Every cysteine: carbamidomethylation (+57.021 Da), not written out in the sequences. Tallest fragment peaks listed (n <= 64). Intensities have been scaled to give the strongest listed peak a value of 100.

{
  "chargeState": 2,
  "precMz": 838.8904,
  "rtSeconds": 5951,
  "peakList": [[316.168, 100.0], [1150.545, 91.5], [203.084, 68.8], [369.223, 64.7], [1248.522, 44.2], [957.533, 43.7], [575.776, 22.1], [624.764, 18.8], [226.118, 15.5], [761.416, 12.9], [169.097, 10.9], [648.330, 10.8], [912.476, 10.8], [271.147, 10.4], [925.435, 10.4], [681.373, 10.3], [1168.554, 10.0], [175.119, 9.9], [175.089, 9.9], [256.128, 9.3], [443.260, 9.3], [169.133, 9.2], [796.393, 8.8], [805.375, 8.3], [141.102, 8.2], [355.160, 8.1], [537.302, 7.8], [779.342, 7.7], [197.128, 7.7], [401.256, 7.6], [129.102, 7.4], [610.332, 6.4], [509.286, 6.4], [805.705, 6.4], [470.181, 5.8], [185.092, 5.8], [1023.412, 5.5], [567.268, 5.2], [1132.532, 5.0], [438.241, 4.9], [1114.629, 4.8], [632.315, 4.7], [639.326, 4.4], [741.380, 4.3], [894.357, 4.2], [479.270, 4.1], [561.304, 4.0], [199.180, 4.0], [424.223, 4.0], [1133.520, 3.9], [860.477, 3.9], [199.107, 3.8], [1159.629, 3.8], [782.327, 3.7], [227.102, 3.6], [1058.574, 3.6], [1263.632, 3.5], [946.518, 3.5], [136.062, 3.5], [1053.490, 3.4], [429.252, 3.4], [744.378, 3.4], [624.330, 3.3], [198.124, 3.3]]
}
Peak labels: 175.119 is y1; 369.223 is y3; 779.342 is y7; 1023.412 is y9; 1248.522 is y11; 624.764 is y11++; 203.084 is b2; 316.168 is b3; 429.252 is b4; 438.241 is y4-H3PO4; 509.286 is y5-H3PO4; 610.332 is y6-H3PO4; 796.393 is y8-H3PO4; 925.435 is y9-H3PO4; 1150.545 is y11-H3PO4; 575.776 is y11-H3PO4++; 1263.632 is y12-H3PO4; 632.315 is y12-H3PO4++; 1053.490 is b10-NH3; 175.089 is a2; 401.256 is a4; 198.124 is PQ-CO internal; 226.118 is PQ internal; 355.160 is PQE internal
Plausible peptides:
#1 MALLPQEDATAS(ph)PPR: high, 99%
Monoisotopic mass: 1675.7641 Da
Error: +1.3 ppm
Explained intensity: 65%
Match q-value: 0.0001
Residues the ladder does not order: M1-A2, P5-Q6, E7-D8, A9-S12

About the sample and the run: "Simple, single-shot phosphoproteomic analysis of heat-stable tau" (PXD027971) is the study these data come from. The study's record names Macaca mulatta and Rattus norvegicus. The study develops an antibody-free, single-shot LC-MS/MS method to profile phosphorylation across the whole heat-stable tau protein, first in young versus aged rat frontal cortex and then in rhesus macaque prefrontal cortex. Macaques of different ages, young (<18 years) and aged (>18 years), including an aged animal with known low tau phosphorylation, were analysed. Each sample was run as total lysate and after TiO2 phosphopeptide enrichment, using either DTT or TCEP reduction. Recorded for this sample: material: dorsolateral prefrontal cortex; time: 7 years of age; age group: young; extract: heat-stable fraction, TiO2 phosphopeptide enrichment. Digestion protease: trypsin. Note that the instrument was Q Exactive.